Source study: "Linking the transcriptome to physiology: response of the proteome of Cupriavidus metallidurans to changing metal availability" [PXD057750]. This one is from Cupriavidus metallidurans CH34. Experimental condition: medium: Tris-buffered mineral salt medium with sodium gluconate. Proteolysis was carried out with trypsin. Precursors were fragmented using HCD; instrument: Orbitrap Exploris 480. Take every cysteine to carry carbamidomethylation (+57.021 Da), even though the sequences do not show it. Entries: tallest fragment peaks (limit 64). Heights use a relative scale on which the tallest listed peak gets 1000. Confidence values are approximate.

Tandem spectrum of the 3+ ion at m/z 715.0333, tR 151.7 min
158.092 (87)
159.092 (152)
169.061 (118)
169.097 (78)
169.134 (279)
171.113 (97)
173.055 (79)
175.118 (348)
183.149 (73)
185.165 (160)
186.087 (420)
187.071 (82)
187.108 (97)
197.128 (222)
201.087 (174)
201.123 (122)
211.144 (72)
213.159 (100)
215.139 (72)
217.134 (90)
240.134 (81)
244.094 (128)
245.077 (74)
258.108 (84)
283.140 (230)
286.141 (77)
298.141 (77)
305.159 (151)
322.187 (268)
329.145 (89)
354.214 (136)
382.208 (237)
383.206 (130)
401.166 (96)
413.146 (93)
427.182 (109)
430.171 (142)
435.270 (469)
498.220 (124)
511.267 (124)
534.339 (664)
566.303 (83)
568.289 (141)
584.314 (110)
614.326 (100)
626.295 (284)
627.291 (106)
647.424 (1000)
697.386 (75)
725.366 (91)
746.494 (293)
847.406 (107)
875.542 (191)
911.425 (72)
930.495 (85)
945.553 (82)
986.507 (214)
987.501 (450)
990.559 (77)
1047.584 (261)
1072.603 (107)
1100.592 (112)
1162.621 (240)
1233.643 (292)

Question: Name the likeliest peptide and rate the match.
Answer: ANPVWQDVADGDEVLVIFR
ID confidence: high

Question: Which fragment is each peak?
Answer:
mz,ion
158.092,a2
159.092,immonium W
169.061,b2-NH3
169.134,internal PV-CO
171.113,internal VA
173.055,internal DG
175.118,y1
185.165,internal VL-CO
186.087,b2
187.071,internal AD
197.128,internal PV
213.159,internal VL
244.094,internal QD
245.077,internal DE
283.140,b3
286.141,internal DVA
305.159,y2-NH3
322.187,y2
354.214,a4
382.208,b4
383.206,internal PVW
401.166,internal DVAD
430.171,internal WQD
435.270,y3
511.267,internal PVWQ
534.339,y4
568.289,b5
626.295,internal PVWQD
647.424,y5
746.494,y6
875.542,y7
990.559,y8
1047.584,y9
1162.621,y10
1233.643,y11